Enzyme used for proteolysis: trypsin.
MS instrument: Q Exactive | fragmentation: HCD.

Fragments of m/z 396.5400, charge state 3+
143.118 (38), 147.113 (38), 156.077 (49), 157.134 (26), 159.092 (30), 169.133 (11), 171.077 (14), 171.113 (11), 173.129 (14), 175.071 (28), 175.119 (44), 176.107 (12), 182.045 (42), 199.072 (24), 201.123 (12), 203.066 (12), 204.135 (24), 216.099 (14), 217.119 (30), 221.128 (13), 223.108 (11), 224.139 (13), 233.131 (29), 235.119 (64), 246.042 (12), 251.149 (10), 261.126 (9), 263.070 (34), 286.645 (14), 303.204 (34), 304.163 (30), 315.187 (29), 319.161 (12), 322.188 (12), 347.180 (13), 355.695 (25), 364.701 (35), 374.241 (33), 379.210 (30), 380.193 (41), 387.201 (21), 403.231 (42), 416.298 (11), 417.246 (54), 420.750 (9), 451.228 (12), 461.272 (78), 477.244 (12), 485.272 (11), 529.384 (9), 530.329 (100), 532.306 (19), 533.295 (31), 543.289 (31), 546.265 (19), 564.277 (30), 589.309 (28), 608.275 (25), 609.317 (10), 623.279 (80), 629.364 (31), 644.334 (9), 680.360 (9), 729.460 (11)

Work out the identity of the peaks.
  147.113 y_1
  216.099 int SAG
  235.119 b_2
  303.204 y_3
  347.180 y_7-H2O(2+)
  374.241 y_4
  380.193 int HLE
  461.272 y_5
  477.244 b_4
  546.265 b_5-H2O
  564.277 b_5

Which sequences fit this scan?
PHLESYSAGVK
Assignment confidence: 99%

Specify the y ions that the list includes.
y1, y3, y4 and y5.